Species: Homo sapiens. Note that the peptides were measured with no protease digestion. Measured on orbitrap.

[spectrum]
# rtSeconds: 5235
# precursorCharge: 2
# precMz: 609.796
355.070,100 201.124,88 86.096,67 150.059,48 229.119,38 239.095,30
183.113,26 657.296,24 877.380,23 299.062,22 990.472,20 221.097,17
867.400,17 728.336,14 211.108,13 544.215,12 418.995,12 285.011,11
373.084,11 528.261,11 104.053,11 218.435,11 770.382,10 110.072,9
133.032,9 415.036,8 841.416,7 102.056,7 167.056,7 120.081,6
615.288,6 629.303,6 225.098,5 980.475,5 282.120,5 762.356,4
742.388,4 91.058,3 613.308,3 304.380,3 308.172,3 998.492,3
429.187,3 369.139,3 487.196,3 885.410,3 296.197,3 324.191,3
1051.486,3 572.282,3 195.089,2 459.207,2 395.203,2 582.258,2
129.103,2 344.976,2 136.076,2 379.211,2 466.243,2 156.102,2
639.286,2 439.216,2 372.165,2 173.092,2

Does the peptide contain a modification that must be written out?
Modifications to report: none.

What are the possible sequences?
1. EVIDFSHGLAM: 0.99

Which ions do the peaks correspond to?
86.096 [immonium L/I], 102.056 [a(1)], 104.053 [immonium M], 110.072 [immonium H], 120.081 [immonium F], 150.059 [y(1)], 195.089 [internal-HG], 201.124 [a(2)], 211.108 [b(2)-H2O], 221.097 [y(2)], 225.098 [internal-SH], 229.119 [b(2)], 282.120 [internal-SHG], 308.172 [internal-HGL], 324.191 [b(3)-H2O], 372.165 [internal-FSH], 379.211 [internal-HGLA], 395.203 [internal-SHGL], 429.187 [internal-FSHG], 439.216 [b(4)-H2O], 487.196 [internal-DFSH], 528.261 [y(5)], 615.288 [y(6)], 762.356 [y(7)], 867.400 [b(8)-H2O], 877.380 [y(8)], 885.410 [b(8)], 980.475 [b(9)-H2O], 990.472 [y(9)], 998.492 [b(9)]